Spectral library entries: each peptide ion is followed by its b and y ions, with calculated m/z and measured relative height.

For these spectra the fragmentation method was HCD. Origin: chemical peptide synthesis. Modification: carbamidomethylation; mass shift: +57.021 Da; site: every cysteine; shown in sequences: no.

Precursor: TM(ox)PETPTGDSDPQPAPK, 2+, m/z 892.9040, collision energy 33
147.113   100 "y1+"
244.166   2900 "y2+"
249.090   5200 "b2+"
315.203   200 "y3+"
346.143   200 "b3+"
412.255   3401 "y4+"
475.186   800 "b4+"
576.233   600 "b5+"
605.291   1400 "y12++"
637.367   10000 "y6+"
655.815   1400 "y13++"
752.394   300 "y7+"
768.862   3101 "y15++"
839.426   1000 "y8+"
842.380   100 "y16++"
954.453   300 "y9+"
1011.474   800 "y10+"
1112.522   600 "y11+"
1209.575   6802 "y12+"
1310.622   1500 "y13+"
1439.665   300 "y14+"
1536.718   2400 "y15+"

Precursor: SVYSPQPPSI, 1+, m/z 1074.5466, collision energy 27
316.187   300 "y3+"
350.171   100 "b3+"
413.239   10000 "y4+"
437.203   400 "b4+"
534.256   100 "b5+"
638.351   1899 "y6+"
662.314   400 "b6+"
725.383   600 "y7+"
759.367   300 "b7+"
888.446   100 "y8+"
943.452   200 "b9+"

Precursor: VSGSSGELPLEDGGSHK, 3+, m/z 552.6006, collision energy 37
147.113   400 "y1+"
187.108   2100 "b2+"
244.129   200 "b3+"
284.172   1400 "y2+"
331.161   200 "b4+"
371.204   600 "y3+"
428.225   600 "y4+"
470.230   2900 "y9++"
475.215   200 "b6+"
485.247   3899 "y5+"
526.772   500 "y10++"
600.274   3601 "y6+"
604.257   700 "b7+"
663.320   100 "y13++"
717.341   600 "b8+"
729.316   3201 "y7+"
842.400   2000 "y8+"
939.453   10000 "y9+"
1052.537   1200 "y10+"
1181.580   200 "y11+"
1238.601   300 "y12+"
1325.633   100 "y13+"

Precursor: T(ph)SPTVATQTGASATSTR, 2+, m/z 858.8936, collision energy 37
175.119   1500 "y1+"
363.199   700 "y3+"
464.246   700 "y4+"
622.315   1600 "y6+"
693.353   900 "y7+"
750.374   3701 "y8+"
768.387   500 "y16++"
851.422   5000 "y9+"
979.480   3201 "y10+"
1080.528   6602 "y11+"
1151.565   10000 "y12+"
1250.634   2500 "y13+"
1351.681   6001 "y14+"
1448.734   500 "y15+"

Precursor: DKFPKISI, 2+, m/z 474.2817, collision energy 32
132.102   2800 "y1+"
219.134   4199 "y2+"
244.129   4399 "b2+"
332.218   600 "y3+"
365.218   400 "b6++"
391.198   4099 "b3+"
408.734   400 "b7++"
416.768   1100 "y7++"
460.313   2100 "y4+"
488.250   200 "b4+"
557.366   10000 "y5+"
616.345   600 "b5+"
704.434   6499 "y6+"
729.429   1200 "b6+"
816.461   500 "b7+"

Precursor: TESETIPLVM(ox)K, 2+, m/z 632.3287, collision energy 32
147.113   300 "y1+"
231.098   4800 "b2+"
294.148   2200 "y2+"
302.180   200 "y5++"
318.130   1700 "b3+"
393.217   1200 "y3+"
447.172   300 "b4+"
506.301   200 "y4+"
548.220   200 "b5+"
603.353   10000 "y5+"
716.438   1100 "y6+"
817.485   1300 "y7+"
946.528   500 "y8+"
1033.560   2300 "y9+"

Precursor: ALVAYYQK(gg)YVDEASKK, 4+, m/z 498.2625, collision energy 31
147.113   1200 "y1+"
185.128   8198 "b2+"
217.142   300 "y4++"
275.208   800 "y2+"
281.663   200 "y5++"
284.197   1600 "b3+"
339.177   700 "y6++"
355.234   500 "b4+"
362.240   1600 "y3+"
388.711   500 "y7++"
433.277   2200 "y4+"
470.243   1000 "y8++"
491.584   500 "y11+++"
518.297   200 "b5+"
545.939   1500 "y12+++"
562.320   2800 "y5+"
569.618   700 "y13+++"
591.312   2600 "y9++"
602.640   400 "y14+++"
615.312   200 "b15+++"
655.341   2200 "y10++"
677.346   7100 "y6+"
681.361   100 "b6+"
736.873   10000 "y11++"
776.415   3601 "y7+"
809.419   300 "b7+"
818.404   8701 "y12++"
853.923   6401 "y13++"
903.457   300 "y14++"
939.478   3401 "y8+"
1181.616   1500 "y9+"
1309.675   300 "y10+"

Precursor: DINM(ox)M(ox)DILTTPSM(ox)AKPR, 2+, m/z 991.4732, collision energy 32
175.119   700 "y1+"
229.118   1200 "b2+"
272.172   5601 "y2+"
343.161   2900 "b3+"
400.267   1100 "y3+"
471.304   700 "y4+"
490.197   2500 "b4+"
618.339   400 "y5+"
637.232   2000 "b5+"
705.371   300 "y6+"
746.879   600 "y13++"
752.259   2300 "b6+"
802.424   9902 "y7+"
820.396   500 "y14++"
865.343   2300 "b7+"
877.418   700 "y15++"
903.472   5498 "y8+"
978.427   800 "b8+"
1004.519   10000 "y9+"
1079.475   500 "b9+"
1117.603   10000 "y10+"
1230.688   2700 "y11+"
1345.714   2600 "y12+"
1492.750   1200 "y13+"

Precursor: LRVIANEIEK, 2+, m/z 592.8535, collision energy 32
147.113   2900 "y1+"
270.192   400 "b2+"
276.155   2500 "y2+"
334.216   200 "b6++"
369.261   200 "b3+"
389.239   1000 "y3+"
398.737   1100 "b7++"
482.345   600 "b4+"
518.282   200 "y4+"
553.382   800 "b5+"
632.325   200 "y5+"
667.425   1700 "b6+"
703.362   500 "y6+"
796.468   10000 "b7+"
816.446   300 "y7+"
909.552   3799 "b8+"
915.515   700 "y8+"
1038.594   3899 "b9+"

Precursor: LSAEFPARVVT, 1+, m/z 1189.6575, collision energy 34
201.123   600 "b2+"
219.134   200 "y2+"
272.160   600 "b3+"
401.203   2600 "b4+"
474.303   800 "y4+"
545.341   300 "y5+"
548.271   1500 "b5+"
642.393   3501 "y6+"
645.324   500 "b6+"
716.361   200 "b7+"
789.462   10000 "y7+"
872.462   4500 "b8+"
918.504   400 "y8+"
971.531   1600 "b9+"
989.541   900 "y9+"
1070.599   3799 "b10+"
1076.573   400 "y10+"

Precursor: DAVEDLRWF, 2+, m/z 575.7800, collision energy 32
187.071   4099 "b2+"
286.140   1100 "b3+"
415.182   300 "b4+"
508.267   2300 "y3+"
530.209   200 "b5+"
621.351   3701 "y4+"
643.293   100 "b6+"
736.378   5400 "y5+"
865.420   10000 "y6+"
964.489   2800 "y7+"

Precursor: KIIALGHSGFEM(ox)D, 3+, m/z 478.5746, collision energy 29
134.045   6699 "y1+"
242.186   1000 "b2+"
281.080   2400 "y2+"
355.270   700 "b3+"
367.240   800 "b7++"
410.123   100 "y3+"
410.756   400 "b8++"
426.307   700 "b4+"
439.266   1500 "b9++"
512.801   6201 "b10++"
539.392   600 "b5+"
577.322   10000 "b11++"
596.413   500 "b6+"
650.840   1400 "b12++"
733.472   200 "b7+"
877.525   200 "b9+"
1024.594   200 "b10+"
1079.446   100 "y10+"
1153.636   100 "b11+"